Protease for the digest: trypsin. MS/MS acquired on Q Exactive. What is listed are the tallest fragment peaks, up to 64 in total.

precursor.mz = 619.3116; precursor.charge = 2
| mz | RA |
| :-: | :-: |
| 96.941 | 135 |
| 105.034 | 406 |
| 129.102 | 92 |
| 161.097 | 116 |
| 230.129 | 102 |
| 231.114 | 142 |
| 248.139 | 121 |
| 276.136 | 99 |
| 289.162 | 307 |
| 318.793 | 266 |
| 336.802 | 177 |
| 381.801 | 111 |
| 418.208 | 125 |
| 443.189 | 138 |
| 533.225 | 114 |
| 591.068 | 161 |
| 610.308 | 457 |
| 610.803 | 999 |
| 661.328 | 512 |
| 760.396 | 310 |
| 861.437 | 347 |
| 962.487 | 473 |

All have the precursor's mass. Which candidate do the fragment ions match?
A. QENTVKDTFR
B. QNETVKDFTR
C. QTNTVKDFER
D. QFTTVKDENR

The answer is D.

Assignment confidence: 99%
Ions assigned:
289.16	y2
418.21	y3
533.23	y4
661.33	y5
760.40	y6
861.44	y7
962.49	y8
276.14	b2
248.14	a2
610.31	p-H2O(2+)
610.80	p-NH3(2+)